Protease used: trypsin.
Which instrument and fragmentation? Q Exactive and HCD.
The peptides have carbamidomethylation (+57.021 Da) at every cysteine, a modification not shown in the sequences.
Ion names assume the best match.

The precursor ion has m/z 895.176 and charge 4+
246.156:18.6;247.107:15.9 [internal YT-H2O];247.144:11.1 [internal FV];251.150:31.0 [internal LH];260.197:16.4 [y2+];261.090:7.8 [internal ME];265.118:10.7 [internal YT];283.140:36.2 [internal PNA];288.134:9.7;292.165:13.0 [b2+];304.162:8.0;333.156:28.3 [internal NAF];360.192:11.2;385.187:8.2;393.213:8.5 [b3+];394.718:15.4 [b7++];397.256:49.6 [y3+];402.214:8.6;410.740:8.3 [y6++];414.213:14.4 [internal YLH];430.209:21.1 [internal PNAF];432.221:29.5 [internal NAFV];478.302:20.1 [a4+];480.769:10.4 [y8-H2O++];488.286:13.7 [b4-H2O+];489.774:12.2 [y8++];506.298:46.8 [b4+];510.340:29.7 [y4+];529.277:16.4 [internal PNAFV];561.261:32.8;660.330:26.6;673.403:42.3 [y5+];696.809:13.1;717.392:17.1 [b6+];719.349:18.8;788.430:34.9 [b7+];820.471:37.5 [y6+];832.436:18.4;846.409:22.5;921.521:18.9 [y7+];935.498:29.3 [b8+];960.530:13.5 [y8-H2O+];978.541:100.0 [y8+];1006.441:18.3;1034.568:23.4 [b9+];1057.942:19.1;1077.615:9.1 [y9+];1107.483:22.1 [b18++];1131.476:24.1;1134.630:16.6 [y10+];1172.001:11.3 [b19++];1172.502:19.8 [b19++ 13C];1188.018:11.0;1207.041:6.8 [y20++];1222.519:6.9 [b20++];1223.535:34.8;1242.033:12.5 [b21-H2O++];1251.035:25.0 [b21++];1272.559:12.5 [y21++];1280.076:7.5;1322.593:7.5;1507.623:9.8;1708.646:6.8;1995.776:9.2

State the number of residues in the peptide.
Peptide length = 30 residues.

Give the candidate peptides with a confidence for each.
KYTIPNAFVMEYEEHMDDETGVGTFYLHIK (99%)

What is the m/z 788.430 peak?
The ion b7+ accounts for m/z 788.430: the first 7 residues (KYTIPNA), charge 1+.

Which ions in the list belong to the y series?
y2, y3, y4, y5, y6, y7, y8, y9, y10, y20 and y21.